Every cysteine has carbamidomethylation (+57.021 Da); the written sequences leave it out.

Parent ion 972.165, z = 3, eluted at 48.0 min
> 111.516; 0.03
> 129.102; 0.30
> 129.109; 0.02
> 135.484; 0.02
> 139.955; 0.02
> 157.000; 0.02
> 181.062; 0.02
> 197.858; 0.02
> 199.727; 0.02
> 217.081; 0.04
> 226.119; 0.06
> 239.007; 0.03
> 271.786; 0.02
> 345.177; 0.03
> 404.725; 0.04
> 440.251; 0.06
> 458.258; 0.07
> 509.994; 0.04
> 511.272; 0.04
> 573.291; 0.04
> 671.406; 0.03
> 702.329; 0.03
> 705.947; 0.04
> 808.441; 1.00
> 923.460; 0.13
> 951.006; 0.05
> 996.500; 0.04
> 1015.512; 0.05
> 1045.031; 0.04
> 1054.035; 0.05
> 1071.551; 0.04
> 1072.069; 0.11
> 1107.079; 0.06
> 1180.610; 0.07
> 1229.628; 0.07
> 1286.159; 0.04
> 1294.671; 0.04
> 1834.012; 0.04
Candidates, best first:
- TDKLDEALEDYKSILEKDPSIHQAR | 90%
Monoisotopic mass: 2913.4720 Da | Explained intensity: 64% | Protein match: Tetratricopeptide repeat protein 1 (TTC1, Q99614) | Residues: 202-226 | Organism: Homo sapiens | Observed mass: 2913.473 Da
Annotated peaks: 808.441 = y7, 923.460 = y8, 458.258 = b4, 1180.610 = y10, 440.251 = b4-H2O, 1107.079 = y19++, 1015.512 = b9, 1054.035 = b18++, 573.291 = b5, 996.500 = b17++, 1071.551 = y18++, 1045.031 = b18-H2O++, 511.272 = y4, 217.081 = b2, 404.725 = y7++, 345.177 = b3, 702.329 = b6

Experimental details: This one is from Homo sapiens. Digested with trypsin. Fragmentation by HCD.